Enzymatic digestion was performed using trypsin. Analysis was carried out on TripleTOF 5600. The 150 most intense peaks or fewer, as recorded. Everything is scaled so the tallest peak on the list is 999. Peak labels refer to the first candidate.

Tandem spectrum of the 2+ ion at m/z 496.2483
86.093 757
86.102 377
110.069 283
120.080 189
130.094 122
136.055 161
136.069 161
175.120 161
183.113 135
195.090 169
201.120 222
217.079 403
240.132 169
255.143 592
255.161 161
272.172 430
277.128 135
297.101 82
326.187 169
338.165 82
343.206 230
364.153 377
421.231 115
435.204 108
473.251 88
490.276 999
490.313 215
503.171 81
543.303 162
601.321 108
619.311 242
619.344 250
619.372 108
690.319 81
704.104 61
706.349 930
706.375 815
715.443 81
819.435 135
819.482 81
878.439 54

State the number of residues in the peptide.
It has 9 residues.

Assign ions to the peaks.
imm(L/I) at 86.093; imm(F) at 120.080; y1 at 175.120; y2-NH3 at 255.143; y2 at 272.172; y3-NH3 at 326.187; y3 at 343.206; y4-NH3 at 473.251; y4 at 490.276; y5-H2O at 601.321; y5 at 619.311; y6 at 706.349; y7 at 819.435

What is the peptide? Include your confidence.
* GDISEFAPR - almost certain, 99%

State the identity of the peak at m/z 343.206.
The identity of the m/z 343.206 peak is y3: the last 3 residues (APR), charge 1+.

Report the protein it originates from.
Polyribonucleotide nucleotidyltransferase (pnp, A6TEI3), residues 546 to 554.

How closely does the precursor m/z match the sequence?
The calculated value is m/z 496.2458, and the resulting error is +5.0 ppm.

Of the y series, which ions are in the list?
y1, y2, y3, y4, y5, y6 and y7.